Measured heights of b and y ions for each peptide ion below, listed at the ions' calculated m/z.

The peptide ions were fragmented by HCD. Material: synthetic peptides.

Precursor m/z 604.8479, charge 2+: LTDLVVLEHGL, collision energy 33
[215.139, 4099] <b(2)>
[326.182, 8900] <y(3)>
[330.166, 9799] <b(3)>
[443.250, 1999] <b(4)>
[455.225, 3100] <y(4)>
[542.318, 1000] <b(5)>
[568.309, 5200] <y(5)>
[641.387, 500] <b(6)>
[667.377, 9999] <y(6)>
[766.446, 6201] <y(7)>
[879.530, 2500] <y(8)>
[994.557, 5297] <y(9)>
[1077.594, 400] <b(10)>
[1095.604, 2400] <y(10)>

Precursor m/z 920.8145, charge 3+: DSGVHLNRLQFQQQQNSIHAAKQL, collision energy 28
[260.088, 6666] <b(3)>
[388.255, 6666] <y(3)>
[459.293, 3333] <y(4)>
[496.215, 6666] <b(5)>
[530.330, 3333] <y(5)>
[560.797, 6666] <b(10)(2+)>
[609.299, 3333] <b(6)>
[667.389, 6666] <y(6)>
[698.360, 6666] <b(12)(2+)>
[762.389, 6666] <b(13)(2+)>
[826.419, 6666] <b(14)(2+)>
[890.448, 3333] <b(15)(2+)>
[947.469, 6666] <b(16)(2+)>
[990.985, 3333] <b(17)(2+)>
[1076.572, 6666] <y(18)(2+)>
[1116.057, 6666] <b(19)(2+)>
[1133.114, 6666] <y(19)(2+)>
[1151.575, 3333] <b(20)(2+)>
[1187.094, 3333] <b(21)(2+)>
[1201.644, 9999] <y(20)(2+)>

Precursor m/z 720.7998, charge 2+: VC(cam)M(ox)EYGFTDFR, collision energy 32
[175.119, 900] <y(1)>
[260.106, 3701] <b(2)>
[322.187, 9999] <y(2)>
[407.142, 900] <b(3)>
[437.214, 900] <y(3)>
[536.184, 900] <b(4)>
[538.262, 1600] <y(4)>
[591.250, 200] <y(9)(2+)>
[671.266, 1400] <y(10)(2+)>
[685.330, 1400] <y(5)>
[742.352, 8500] <y(6)>
[905.415, 7597] <y(7)>
[1034.458, 6298] <y(8)>
[1181.493, 3300] <y(9)>
[1341.524, 300] <y(10)>

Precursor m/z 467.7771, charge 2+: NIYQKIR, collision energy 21
[175.119, 800] <y(1)>
[228.134, 4199] <b(2)>
[288.203, 700] <y(2)>
[354.214, 3100] <y(5)(2+)>
[391.198, 600] <b(3)>
[410.756, 1899] <y(6)(2+)>
[416.298, 700] <y(3)>
[519.256, 200] <b(4)>
[544.357, 2199] <y(4)>
[707.420, 9999] <y(5)>
[760.435, 400] <b(6)>

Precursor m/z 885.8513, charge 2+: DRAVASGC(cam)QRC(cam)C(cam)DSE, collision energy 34
[272.135, 833] <b(2)>
[442.241, 833] <b(4)>
[513.278, 833] <b(5)>
[551.265, 555] <b(10)(2+)>
[600.310, 555] <b(6)>
[657.331, 278] <b(7)>
[711.295, 1666] <b(12)(2+)>
[768.809, 9999] <b(13)(2+)>
[812.325, 555] <b(14)(2+)>
[828.338, 9721] <y(14)(2+)>
[945.421, 555] <b(9)>
[1171.392, 555] <y(9)>
[1329.462, 833] <y(11)>

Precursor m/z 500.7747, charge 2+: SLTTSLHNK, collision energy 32
[147.113, 300] <y(1)>
[201.123, 5297] <b(2)>
[261.156, 1800] <y(2)>
[299.669, 200] <y(5)(2+)>
[302.171, 1000] <b(3)>
[350.193, 400] <y(6)(2+)>
[398.215, 2300] <y(3)>
[400.717, 2199] <y(7)(2+)>
[457.259, 400] <y(8)(2+)>
[511.299, 1100] <y(4)>
[598.331, 3300] <y(5)>
[699.378, 4399] <y(6)>
[740.394, 100] <b(7)>
[800.426, 9999] <y(7)>
[854.437, 200] <b(8)>

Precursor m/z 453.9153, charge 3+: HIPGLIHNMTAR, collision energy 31
[175.119, 900] <y(1)>
[246.156, 300] <y(2)>
[251.150, 7001] <b(2)>
[347.204, 600] <y(3)>
[365.177, 3300] <y(6)(2+)>
[384.729, 200] <b(7)(2+)>
[405.224, 500] <b(4)>
[421.719, 900] <y(7)(2+)>
[441.751, 200] <b(8)(2+)>
[478.244, 1899] <y(4)>
[506.771, 1700] <y(9)(2+)>
[507.271, 800] <b(9)(2+)>
[518.309, 1700] <b(5)>
[555.298, 9999] <y(10)(2+)>
[592.287, 5698] <y(5)>
[611.840, 400] <y(11)(2+)>
[631.393, 600] <b(6)>
[729.346, 7797] <y(6)>
[842.430, 2099] <y(7)>
[955.514, 500] <y(8)>
[1012.536, 1000] <y(9)>
[1013.535, 400] <b(9)>

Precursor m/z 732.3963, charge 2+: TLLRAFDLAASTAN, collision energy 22
[133.061, 3137] <y(1)>
[204.098, 5883] <y(2)>
[215.139, 588] <b(2)>
[305.146, 3725] <y(3)>
[392.178, 5488] <y(4)>
[463.215, 3725] <y(5)>
[465.774, 392] <b(8)(2+)>
[484.324, 588] <b(4)>
[501.293, 3725] <b(9)(2+)>
[534.252, 2353] <y(6)>
[536.811, 9999] <b(10)(2+)>
[555.361, 588] <b(5)>
[580.327, 2942] <b(11)(2+)>
[625.330, 392] <y(12)(2+)>
[630.851, 1372] <b(12)(2+)>
[647.336, 588] <y(7)>
[666.370, 1960] <b(13)(2+)>
[702.430, 1568] <b(6)>
[762.363, 392] <y(8)>
[817.457, 1372] <b(7)>
[930.541, 3332] <b(8)>
[1001.578, 5688] <b(9)>
[1072.615, 7450] <b(10)>
[1136.569, 196] <y(11)>
[1159.647, 3530] <b(11)>
[1249.654, 196] <y(12)>
[1260.695, 3137] <b(12)>
[1331.732, 980] <b(13)>

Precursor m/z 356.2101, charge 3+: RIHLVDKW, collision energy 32
[204.129, 1800] <b(3)(2+)>
[205.097, 1100] <y(1)>
[260.671, 800] <b(4)(2+)>
[270.192, 3000] <b(2)>
[333.192, 1400] <y(2)>
[367.719, 800] <b(6)(2+)>
[407.251, 9999] <b(3)>
[448.219, 1100] <y(3)>
[520.335, 2099] <b(4)>
[547.287, 900] <y(4)>
[619.404, 1100] <b(5)>
[734.431, 1600] <b(6)>